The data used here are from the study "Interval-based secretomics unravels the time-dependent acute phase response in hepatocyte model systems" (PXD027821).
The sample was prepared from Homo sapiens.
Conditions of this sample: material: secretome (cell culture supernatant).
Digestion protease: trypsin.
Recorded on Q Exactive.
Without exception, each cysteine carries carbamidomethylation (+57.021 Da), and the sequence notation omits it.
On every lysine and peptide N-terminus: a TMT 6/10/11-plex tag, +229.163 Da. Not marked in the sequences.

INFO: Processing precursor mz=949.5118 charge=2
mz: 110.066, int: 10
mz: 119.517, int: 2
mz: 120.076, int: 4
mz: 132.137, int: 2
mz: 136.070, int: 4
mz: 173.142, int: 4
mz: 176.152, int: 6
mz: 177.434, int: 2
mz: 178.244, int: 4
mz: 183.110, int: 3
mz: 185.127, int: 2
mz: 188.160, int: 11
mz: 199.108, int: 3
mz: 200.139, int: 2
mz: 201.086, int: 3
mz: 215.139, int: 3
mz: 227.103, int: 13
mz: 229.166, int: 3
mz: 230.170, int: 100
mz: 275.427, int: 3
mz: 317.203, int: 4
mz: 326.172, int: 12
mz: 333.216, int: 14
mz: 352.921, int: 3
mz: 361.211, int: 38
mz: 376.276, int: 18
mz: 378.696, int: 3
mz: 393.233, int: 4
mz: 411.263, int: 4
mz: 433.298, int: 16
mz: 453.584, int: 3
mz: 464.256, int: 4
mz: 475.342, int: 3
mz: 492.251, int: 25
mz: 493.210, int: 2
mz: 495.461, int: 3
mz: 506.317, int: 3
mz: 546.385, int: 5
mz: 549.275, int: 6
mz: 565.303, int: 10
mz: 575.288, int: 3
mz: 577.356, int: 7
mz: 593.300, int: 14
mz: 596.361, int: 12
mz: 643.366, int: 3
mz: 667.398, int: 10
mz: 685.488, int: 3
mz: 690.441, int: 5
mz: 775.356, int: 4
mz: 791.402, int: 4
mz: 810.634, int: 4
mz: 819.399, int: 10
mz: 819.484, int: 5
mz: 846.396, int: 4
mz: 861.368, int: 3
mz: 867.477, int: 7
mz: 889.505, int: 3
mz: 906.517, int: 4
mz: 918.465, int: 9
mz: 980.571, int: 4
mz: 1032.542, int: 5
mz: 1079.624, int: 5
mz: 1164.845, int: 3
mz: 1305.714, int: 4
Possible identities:
  MMTPEVLAEAYGK	very high
Molecular formula: C79[13C]8H142N16[15N]2O24S2
Monoisotopic mass: 1897.0095 Da
Bonds covered: 10 of 12
From protein: 5'-nucleotidase domain-containing protein 1 (NT5DC1, Q5TFE4)
Species: Homo sapiens
Observed mass: 1897.009 Da
Order not fixed by the main ion series: P4-E5, A8-E9
Assignments:
* 376.276 = y1
* 433.298 = y2
* 596.361 = y3
* 667.398 = y4
* 867.477 = y6
* 980.571 = y7
* 1079.624 = y8
* 361.211 = b1
* 492.251 = b2
* 593.300 = b3
* 819.399 = b5
* 918.465 = b6
* 575.288 = b3-H2O
* 333.216 = a1
* 464.256 = a2
* 565.303 = a3
* 791.402 = a5
* 199.108 = int. TP
* 201.086 = int. AE
* 227.103 = int. PE
* 326.172 = int. PEV
* 230.170 = whole tag